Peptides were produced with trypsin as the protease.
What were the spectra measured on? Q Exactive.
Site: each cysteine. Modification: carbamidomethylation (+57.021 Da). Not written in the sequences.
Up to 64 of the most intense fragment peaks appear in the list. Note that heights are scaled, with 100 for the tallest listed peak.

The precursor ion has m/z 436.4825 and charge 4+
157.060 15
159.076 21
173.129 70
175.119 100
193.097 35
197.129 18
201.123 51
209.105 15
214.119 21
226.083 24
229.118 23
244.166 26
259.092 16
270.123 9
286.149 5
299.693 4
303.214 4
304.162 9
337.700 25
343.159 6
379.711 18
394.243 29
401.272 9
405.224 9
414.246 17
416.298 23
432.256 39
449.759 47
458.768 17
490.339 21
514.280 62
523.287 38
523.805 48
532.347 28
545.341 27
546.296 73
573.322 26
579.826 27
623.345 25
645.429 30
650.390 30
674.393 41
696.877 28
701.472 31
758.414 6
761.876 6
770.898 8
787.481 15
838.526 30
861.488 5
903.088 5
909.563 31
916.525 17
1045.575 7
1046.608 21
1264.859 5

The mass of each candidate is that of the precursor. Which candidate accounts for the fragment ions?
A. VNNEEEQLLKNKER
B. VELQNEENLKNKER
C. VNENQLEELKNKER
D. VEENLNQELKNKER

The answer is C. Count the b and y ions that match: 9 for A, 9 for B, 15 for C and 12 for D.

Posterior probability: 99%
Ions assigned:
175.119 y_1
214.119 b_2
259.092 EE internal
286.149 y_2-H2O
304.162 y_2
337.700 y_5(2+)
343.159 b_3
394.243 y_6(2+)
414.246 y_3-H2O
432.256 y_3
449.759 y_7-H2O(2+)
458.768 y_7(2+)
514.280 y_8-H2O(2+)
523.287 y_8(2+)
546.296 y_4
579.826 y_9(2+)
674.393 y_5
787.481 y_6
916.525 y_7
1045.575 y_8